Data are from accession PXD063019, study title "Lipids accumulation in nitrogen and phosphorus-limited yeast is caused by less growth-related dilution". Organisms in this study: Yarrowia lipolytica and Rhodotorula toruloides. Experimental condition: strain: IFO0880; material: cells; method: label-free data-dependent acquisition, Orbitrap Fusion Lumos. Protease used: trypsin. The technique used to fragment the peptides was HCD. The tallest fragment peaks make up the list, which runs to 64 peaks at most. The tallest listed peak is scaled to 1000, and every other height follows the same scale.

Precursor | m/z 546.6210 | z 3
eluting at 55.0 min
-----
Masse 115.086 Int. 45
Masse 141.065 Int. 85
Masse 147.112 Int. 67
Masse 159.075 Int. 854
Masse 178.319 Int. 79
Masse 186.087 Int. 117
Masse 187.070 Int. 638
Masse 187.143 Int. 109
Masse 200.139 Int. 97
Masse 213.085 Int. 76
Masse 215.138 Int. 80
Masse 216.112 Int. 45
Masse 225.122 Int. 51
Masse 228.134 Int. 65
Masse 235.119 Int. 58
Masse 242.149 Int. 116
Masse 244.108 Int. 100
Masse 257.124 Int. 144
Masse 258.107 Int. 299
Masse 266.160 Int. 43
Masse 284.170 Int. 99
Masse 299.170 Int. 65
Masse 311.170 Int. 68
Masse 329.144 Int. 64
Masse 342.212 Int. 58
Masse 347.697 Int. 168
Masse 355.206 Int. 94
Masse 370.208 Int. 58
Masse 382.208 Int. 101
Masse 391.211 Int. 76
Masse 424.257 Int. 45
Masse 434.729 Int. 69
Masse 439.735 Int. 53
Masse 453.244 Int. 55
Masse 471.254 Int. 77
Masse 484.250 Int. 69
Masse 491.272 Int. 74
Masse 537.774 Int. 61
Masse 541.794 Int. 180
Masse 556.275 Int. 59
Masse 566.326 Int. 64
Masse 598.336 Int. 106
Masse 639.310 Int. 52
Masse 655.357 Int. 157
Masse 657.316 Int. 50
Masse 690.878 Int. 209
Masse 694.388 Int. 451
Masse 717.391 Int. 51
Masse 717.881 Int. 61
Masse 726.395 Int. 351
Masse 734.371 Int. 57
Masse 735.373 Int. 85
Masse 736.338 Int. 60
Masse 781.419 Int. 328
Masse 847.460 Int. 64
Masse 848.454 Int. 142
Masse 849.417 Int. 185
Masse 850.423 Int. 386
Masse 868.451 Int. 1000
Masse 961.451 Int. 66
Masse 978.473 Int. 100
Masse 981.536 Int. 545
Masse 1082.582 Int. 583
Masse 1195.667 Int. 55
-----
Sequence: DAAANLTISSPLEAHK, 0.99
Elemental formula: C70H116N20O25
Monoisotopic mass: 1636.8420 Da
Matched intensity: 77%
Bond coverage: 14 of 15
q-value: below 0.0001
Neutral mass: 1636.841 Da
Fragment assignments:
- y_1, 147.11
- y_2, 284.17
- y_3, 355.21
- y_4, 484.25
- y_5++, 299.17
- y_6, 694.39
- y_6++, 347.70
- y_7, 781.42
- y_7++, 391.21
- y_8, 868.45
- y_8++, 434.73
- y_9, 981.54
- y_9++, 491.27
- y_10, 1082.58
- y_10++, 541.79
- y_11, 1195.67
- y_11++, 598.34
- y_12++, 655.36
- y_13++, 690.88
- y_14++, 726.40
- b_2, 187.07
- b_3, 258.11
- b_4, 329.14
- b_6, 556.28
- b_7, 657.32
- y_2-H2O, 266.16
- y_7-H2O++, 382.21
- y_14-H2O++, 717.39
- y_14-NH3++, 717.88
- b_7-H2O, 639.31
- a_2, 159.08
- int AN, 186.09
- int LT-CO, 187.14
- int NL-CO, 200.14
- int LT, 215.14
- int NL, 228.13
- int AAN, 257.12
- int AANL, 370.21